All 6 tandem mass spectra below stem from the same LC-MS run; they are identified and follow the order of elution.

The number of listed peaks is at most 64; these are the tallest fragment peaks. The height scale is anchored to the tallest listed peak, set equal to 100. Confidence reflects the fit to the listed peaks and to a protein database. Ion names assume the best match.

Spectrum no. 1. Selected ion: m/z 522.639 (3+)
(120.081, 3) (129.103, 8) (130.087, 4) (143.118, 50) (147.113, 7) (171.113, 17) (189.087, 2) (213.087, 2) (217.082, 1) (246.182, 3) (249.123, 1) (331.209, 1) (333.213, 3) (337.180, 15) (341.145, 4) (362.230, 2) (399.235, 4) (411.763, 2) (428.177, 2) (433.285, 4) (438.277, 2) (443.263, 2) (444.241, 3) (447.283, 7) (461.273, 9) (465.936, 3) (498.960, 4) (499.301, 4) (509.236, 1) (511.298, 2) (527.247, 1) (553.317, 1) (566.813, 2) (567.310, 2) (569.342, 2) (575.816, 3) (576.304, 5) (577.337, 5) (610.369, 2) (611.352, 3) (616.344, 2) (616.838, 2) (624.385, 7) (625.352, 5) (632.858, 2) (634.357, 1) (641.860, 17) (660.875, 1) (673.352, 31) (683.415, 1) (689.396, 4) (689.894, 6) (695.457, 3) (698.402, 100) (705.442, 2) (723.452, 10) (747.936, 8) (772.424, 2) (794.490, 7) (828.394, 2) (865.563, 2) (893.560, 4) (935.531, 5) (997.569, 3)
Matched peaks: y1 +K (147.113), y2 +V (246.182), y3 +S (333.213), y4 +Q (461.273), y5 +D (576.304), y6 +P (673.352), y6^2 (337.180), y7 +V (772.424), y9 +PK (997.569), y10^2 +R (577.337), y11^2 +E (641.860), y12^2 +L (698.402), y12^3 (465.936), y13^2 +V (747.936), y13^3 (498.960), b2 +AV (171.113), b5 +LER (569.342), b7 +PK (794.490), b8 +V (893.560), b8^2 (447.283), b10^2 +PD (553.317), y1-H2O (129.103), y1-NH3 (130.087), y4-H2O (443.263), y11-H2O^2 (632.858), y12-H2O^2 (689.396), y12-NH3^2 (689.894), b8-H2O^2 (438.277), a2 (143.118), a8 (865.563), PD internal (213.087), PDQ internal (341.145), LER internal (399.235), PDQS internal (428.177), ERPK internal (511.298), PDQSV internal (527.247)
Matches:
1. AVLERPKVPDQSVK	99%

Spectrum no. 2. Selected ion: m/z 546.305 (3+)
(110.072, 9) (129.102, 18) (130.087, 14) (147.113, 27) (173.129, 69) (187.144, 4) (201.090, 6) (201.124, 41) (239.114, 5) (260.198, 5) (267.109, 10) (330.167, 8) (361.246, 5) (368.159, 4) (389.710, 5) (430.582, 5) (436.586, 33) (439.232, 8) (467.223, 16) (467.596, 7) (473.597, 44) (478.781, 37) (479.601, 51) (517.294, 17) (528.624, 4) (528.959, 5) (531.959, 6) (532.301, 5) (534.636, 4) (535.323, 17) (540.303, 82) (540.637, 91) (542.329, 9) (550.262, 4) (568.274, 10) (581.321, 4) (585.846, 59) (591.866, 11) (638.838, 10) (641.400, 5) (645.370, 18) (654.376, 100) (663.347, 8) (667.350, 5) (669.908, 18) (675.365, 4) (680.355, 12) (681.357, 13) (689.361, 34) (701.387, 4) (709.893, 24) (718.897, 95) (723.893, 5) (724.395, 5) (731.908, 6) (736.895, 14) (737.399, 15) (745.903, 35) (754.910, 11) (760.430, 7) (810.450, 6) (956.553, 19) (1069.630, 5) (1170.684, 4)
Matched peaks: y1 +K (147.113), y2 +L (260.198), y3 +T (361.246), y6 +NRE (760.430), y8 +PV (956.553), y8^2 (478.781), y9 +L (1069.630), y9^2 (535.323), y10 +T (1170.684), y10^2 (585.846), y11^2 +H (654.376), y11^3 (436.586), y12^2 +E (718.897), y12^3 (479.601), y13^3 +L (517.294), b2 +SL (201.124), b3 +E (330.167), b4 +H (467.223), b5 +T (568.274), b6 +L (681.357), b7^2 +P (389.710), b11^2 (638.838), b12^2 +T (689.361), b13^2 +L (745.903), y1-H2O (129.102), y1-NH3 (130.087), y11-H2O^2 (645.370), y12-H2O^2 (709.893), b5-H2O (550.262), b6-H2O (663.347), b12-H2O^2 (680.355), b13-H2O^2 (736.895), a2 (173.129), a4 (439.232), p-H2O^3 (540.303), HT internal (239.114), EH internal (267.109), EHT internal (368.159), Imm-H (110.072), p-H2O^3+i (540.637), b13-H2O^2+i (737.399)
Matches:
1. SLEHTLPVNRETLK	98%

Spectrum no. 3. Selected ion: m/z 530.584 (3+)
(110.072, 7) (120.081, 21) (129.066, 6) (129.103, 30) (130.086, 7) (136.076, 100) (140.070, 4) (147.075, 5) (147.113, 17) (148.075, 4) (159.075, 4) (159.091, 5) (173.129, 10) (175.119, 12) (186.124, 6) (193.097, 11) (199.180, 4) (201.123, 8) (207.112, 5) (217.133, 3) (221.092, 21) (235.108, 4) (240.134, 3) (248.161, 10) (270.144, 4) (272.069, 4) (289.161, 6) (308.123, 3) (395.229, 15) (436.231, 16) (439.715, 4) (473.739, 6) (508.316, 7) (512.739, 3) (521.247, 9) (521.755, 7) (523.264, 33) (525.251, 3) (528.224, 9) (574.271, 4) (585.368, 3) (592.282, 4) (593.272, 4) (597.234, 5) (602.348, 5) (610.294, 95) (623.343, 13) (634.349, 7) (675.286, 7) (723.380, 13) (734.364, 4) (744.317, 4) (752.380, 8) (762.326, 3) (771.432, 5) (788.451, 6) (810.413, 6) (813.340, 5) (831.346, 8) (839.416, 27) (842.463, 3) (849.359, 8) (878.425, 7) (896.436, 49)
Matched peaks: y1 +R (175.119), y2 +N (289.161), y3 +F (436.231), y4 +S (523.264), y5 +S (610.294), y6 +L (723.380), y7 +S (810.413), y5-H2O (592.282), y5-NH3 (593.272), b2-H2O (272.069), b5-H2O (528.224), b6-H2O (675.286), b7-H2O (762.326), b8-H2O (849.359), Imm-F (120.081)
Matches:
1. EC(cam)GKAFSSLSSFNR	99%

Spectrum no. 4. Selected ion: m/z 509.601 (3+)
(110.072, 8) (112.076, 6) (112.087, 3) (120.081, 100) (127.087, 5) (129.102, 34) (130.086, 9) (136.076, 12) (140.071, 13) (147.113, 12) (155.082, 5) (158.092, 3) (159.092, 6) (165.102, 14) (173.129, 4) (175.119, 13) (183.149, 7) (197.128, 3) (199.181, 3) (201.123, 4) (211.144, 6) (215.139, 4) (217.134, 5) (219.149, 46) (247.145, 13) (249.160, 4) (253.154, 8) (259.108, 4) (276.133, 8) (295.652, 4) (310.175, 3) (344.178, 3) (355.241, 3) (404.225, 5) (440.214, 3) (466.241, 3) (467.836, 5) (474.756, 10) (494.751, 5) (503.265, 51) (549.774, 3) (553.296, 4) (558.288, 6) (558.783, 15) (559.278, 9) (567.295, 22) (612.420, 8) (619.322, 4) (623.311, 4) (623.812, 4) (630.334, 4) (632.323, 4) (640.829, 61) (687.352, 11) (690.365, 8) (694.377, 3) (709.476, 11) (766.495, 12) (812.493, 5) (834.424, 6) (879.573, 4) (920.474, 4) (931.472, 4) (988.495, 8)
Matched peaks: y1 +R (175.119), y4 +ATG (404.225), y9^2 (474.756), y10^2 +G (503.265), y11^2 +Q (567.295), y12^2 +F (640.829), y13^2 +V (690.365), b2 +FV (247.145), y1-NH3 (158.092), y6-NH3 (630.334), y7-NH3 (687.352), y7-NH3^2 (344.178), y8-NH3 (834.424), y9-NH3 (931.472), y9-NH3^2 (466.241), y10-NH3 (988.495), y10-NH3^2 (494.751), y11-H2O^2 (558.288), y11-NH3^2 (558.783), y12-NH3^2 (632.323), a2 (219.149), GP-CO internal (127.087), GP internal (155.082), FQ internal (276.133), Imm-R-NH3 (112.087), Imm-F (120.081)
Matches:
1. FVFQGPFGSRATGR	99%

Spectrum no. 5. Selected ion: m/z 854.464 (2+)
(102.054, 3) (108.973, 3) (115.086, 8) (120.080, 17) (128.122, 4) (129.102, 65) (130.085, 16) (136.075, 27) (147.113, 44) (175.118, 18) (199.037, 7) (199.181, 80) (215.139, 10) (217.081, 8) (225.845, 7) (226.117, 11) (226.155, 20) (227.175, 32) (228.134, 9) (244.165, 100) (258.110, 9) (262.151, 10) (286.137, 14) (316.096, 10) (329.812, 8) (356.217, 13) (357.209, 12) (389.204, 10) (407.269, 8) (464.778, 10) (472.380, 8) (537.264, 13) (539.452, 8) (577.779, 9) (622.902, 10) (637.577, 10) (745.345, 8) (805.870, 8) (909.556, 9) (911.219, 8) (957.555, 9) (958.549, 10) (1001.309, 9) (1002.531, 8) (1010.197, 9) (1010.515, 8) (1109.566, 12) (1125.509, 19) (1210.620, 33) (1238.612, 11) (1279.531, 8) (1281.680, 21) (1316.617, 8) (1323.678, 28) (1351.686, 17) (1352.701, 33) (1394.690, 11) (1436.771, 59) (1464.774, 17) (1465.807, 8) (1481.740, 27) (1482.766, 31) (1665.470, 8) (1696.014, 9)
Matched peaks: y1 +K (147.113), y2 +P (244.165), y9 (1210.620), y10 +A (1281.680), y11 +A (1352.701), y12 +E (1481.740), b2 +II (227.175), b3 +E (356.217), b9 (1002.531), b11 +WY (1351.686), b12 +L (1464.774), y1-H2O (129.102), y1-NH3 (130.085), y2-H2O (226.155), a2 (199.181), a11 (1323.678), a12 (1436.771), Imm-E (102.054), Imm-F (120.080), Imm-Y (136.075)
Matches:
1. IIEAASNFRWYLPK	99%

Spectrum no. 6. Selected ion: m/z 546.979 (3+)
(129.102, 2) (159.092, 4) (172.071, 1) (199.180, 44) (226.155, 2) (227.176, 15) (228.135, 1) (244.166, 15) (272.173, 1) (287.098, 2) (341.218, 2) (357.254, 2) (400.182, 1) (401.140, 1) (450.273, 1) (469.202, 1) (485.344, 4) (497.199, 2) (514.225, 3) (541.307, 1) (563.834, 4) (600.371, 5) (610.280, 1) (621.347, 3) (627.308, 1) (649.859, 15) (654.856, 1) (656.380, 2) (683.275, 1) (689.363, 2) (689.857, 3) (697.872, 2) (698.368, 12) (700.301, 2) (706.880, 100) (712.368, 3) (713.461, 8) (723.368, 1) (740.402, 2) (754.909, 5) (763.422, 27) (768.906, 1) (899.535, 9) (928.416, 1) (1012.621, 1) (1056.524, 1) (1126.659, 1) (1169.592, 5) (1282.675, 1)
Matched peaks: y2 +PK (244.166), y4 +KL (485.344), y5 +D (600.371), y6 +I (713.461), y7 +W (899.535), y7^2 (450.273), y8 +L (1012.621), y9 +N (1126.659), y9^2 (563.834), y10^2 +D (621.347), y11^2 +G (649.859), y12^2 +N (706.880), y13^2 +L (763.422), b2 +LL (227.176), b3 +N (341.218), b6 +GDN (627.308), b11 (1282.675), y1-H2O (129.102), y2-H2O (226.155), y12-H2O^2 (697.872), y12-NH3^2 (698.368), y13-NH3^2 (754.909), b6-NH3 (610.280), b7-NH3 (723.368), a2 (199.180), p-NH3^3 (541.307), NG internal (172.071), LN internal (228.135), NGD internal (287.098), LNGD internal (400.182), NGDN internal (401.140), Imm-W (159.092)
Matches:
1. LLNGDNLWIDKLPK	99%

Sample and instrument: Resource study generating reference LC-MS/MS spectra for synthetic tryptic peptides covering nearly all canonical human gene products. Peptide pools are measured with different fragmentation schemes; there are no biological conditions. Sample conditions: run type: standard. The data were collected using HCD fragmentation. Material: synthetic peptides.